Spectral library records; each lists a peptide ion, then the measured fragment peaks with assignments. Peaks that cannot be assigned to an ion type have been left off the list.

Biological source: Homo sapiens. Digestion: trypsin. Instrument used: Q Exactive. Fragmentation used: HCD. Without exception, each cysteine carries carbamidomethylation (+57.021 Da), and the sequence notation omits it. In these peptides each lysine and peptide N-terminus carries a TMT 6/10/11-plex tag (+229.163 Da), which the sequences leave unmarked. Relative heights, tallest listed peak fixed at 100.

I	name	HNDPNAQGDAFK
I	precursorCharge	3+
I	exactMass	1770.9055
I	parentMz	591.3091
m/z  rel_int (%)  label
120.081  6  imm(F)
230.170  100  whole tag
298.653  14  b3^2+
367.229  8  b1
376.276  35  y1
404.200  11  b5^2+
439.720  8  b6^2+
481.274  6  b2
483.268  13  y7^2+
523.344  14  y2
594.380  11  y3
596.299  36  b3
709.409  3  y4
766.430  15  y5
807.393  2  b5
965.533  2  y7
Confidence: 0.99

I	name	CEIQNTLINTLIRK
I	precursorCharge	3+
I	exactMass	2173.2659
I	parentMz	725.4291
m/z  rel_int (%)  label
198.088  7  internal NT-H2O
215.140  7  internal TL
216.099  6  internal NT
230.171  100  whole tag
329.183  6  internal NTL
362.206  15  a1
376.276  50  y1
390.201  22  b1
491.249  14  a2
515.352  17  y2-NH3
519.245  51  b2
604.333  10  a3
628.435  19  y3-NH3
632.328  30  b3
707.953  9  y10^2+
719.425  7  parent-H2O^3+
719.758  13  parent-NH3^3+
741.519  7  y4-NH3
760.388  24  b4
771.982  9  y11^2+
828.524  7  y12^2+
842.567  9  y5-NH3
874.432  16  b5
893.052  8  y13^2+
956.611  21  y6-NH3
957.468  9  b6-H2O
973.644  18  y6
975.479  23  b6
1069.696  8  y7-NH3
1086.722  17  y7
1088.564  17  b7
1199.809  9  y8
1414.892  12  y10
1525.927  6  y11-NH3
1542.952  11  y11
Confidence: 0.99